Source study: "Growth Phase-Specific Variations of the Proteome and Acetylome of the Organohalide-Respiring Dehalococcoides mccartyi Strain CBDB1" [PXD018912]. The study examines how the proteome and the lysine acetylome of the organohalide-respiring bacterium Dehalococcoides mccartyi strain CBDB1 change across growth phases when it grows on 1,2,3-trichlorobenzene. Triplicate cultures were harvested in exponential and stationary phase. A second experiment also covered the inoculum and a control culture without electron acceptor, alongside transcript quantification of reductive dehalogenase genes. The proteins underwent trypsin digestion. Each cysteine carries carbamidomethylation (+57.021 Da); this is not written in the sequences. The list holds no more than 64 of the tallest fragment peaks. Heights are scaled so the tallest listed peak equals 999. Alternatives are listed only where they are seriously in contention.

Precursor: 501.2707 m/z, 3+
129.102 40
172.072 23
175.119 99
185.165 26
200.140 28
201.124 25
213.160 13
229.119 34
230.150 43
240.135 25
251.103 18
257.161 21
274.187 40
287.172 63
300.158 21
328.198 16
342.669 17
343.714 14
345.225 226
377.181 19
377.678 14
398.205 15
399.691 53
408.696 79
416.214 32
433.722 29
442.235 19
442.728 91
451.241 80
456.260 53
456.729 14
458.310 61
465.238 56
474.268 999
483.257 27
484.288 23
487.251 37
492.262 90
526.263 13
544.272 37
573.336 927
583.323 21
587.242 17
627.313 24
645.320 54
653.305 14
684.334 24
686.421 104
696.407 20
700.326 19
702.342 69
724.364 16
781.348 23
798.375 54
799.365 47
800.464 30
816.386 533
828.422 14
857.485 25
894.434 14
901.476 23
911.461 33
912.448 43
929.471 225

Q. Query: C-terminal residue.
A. Arginine, R.

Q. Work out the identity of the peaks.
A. y1 +R at 175.119; y2 +V at 274.187; y3 +A at 345.225; y4 +E at 474.268; y5 +V at 573.336; y6 +I at 686.421; y6++ at 343.714; y7 +N at 800.464; y8 +G at 857.485; b2 +TK at 230.150; b3 +G at 287.172; b4 +E at 416.214; b5 +A at 487.251; b6 +G at 544.272; b7 +T at 645.320; b8 +G at 702.342; b9 +N at 816.386; b9++ at 408.696; b10 +I at 929.471; b10++ at 465.238; y2-NH3 at 257.161; y3-NH3 at 328.198; y4-H2O at 456.260; b4-H2O at 398.205; b6-H2O at 526.263; b7-H2O at 627.313; b8-H2O at 684.334; b8-H2O++ at 342.669; b9-H2O at 798.375; b9-NH3 at 799.365; b9-H2O++ at 399.691; b10-H2O at 911.461; b10-NH3 at 912.448; b10-NH3++ at 456.729; a10 at 901.476; int(GN) at 172.072; int(IV-CO) at 185.165; int(VE-CO) at 201.124; int(IV) at 213.160; int(VE) at 229.119; int(VEA) at 300.158

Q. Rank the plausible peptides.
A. TKGEAGTGNIVEAVR
ID confidence: 98%